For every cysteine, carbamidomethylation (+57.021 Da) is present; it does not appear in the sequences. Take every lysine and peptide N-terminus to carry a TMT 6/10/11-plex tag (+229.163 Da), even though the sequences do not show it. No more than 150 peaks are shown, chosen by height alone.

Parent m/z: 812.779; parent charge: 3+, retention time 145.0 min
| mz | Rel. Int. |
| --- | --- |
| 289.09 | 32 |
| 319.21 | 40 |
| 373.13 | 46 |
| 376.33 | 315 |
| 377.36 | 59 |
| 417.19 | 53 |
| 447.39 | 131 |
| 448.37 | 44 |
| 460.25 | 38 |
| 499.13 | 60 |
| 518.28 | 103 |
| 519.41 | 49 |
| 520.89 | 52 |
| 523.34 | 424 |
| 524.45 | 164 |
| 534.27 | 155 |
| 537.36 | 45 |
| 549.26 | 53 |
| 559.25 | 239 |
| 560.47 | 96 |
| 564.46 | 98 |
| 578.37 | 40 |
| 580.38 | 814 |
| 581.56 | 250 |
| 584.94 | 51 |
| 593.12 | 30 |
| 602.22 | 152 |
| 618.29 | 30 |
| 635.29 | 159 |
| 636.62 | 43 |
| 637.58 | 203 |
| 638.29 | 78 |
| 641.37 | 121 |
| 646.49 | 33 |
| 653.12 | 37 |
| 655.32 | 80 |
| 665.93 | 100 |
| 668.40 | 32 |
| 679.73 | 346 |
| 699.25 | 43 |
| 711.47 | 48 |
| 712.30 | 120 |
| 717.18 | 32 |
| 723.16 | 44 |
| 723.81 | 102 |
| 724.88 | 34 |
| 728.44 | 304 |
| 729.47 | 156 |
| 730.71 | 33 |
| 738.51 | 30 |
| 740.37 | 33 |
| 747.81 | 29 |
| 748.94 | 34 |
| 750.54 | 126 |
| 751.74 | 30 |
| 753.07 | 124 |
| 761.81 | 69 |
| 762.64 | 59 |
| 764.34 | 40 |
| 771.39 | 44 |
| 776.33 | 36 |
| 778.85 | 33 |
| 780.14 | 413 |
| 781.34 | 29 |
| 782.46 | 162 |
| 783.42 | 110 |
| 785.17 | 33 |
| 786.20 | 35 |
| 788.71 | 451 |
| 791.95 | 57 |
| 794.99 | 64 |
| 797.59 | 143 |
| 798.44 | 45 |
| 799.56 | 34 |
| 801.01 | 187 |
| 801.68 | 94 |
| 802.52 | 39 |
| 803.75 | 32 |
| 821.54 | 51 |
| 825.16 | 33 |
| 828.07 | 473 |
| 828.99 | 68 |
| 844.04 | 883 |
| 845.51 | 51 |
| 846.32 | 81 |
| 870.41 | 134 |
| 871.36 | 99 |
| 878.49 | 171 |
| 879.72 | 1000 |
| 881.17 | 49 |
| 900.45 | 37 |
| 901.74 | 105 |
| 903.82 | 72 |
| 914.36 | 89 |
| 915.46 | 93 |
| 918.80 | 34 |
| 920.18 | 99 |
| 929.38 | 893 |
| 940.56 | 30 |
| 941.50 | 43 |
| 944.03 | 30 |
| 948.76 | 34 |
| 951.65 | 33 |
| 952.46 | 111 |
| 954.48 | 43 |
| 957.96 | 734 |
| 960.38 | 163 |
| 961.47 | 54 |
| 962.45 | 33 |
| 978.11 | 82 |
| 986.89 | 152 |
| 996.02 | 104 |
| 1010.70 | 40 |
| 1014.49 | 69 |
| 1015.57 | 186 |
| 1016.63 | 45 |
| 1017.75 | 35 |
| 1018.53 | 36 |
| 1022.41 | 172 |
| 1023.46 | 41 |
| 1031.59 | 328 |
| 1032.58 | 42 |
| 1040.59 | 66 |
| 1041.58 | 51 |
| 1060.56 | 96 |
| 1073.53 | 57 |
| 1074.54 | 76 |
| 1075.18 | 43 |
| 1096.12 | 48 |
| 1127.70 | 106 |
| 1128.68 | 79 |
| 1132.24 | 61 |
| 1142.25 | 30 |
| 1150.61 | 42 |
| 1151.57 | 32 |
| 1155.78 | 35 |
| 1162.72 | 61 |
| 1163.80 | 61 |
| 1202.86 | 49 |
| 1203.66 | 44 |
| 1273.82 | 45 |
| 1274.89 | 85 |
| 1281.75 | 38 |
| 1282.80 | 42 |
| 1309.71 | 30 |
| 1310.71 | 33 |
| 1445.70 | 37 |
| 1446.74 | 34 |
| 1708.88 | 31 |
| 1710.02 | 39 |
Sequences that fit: {"SLGDPIEVGAICNVFTSAK": "highly likely, 90%"}
Modified residues: only the fixed ones
Elemental formula: C102[13C]8H180N24[15N]2O33S
Bond coverage: 10 of 18
Termini: one end was not made by the enzyme
Residues the ladder does not order: L2-D4, P5-E7, G9-I11, C12-V14
Assignments:
376.33: y1
447.39: y2
534.27: y3
782.46: y5
1060.56: y18(2+)
602.22: b4
941.50: b7
1040.59: b8
1281.75: b11
641.37: b11(2+)
828.07: b14(2+)
901.74: b15(2+)
952.46: b16(2+)
712.30: b12-H2O(2+)
635.29: y4 or y9(2+)
377.36: y1 13C
448.37: y2 13C
1041.58: b8 13C

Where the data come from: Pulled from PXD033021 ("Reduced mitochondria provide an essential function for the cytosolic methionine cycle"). The sample was taken from Paratrimastix pyriformis. Sample conditions: material: cells; tmt channels: differential centrifugation subcellular fractions (LOPIT). Protease used: trypsin. Instrument: Orbitrap Fusion (fragmentation by CID). Fragment m/z values are accurate only to about 0.5.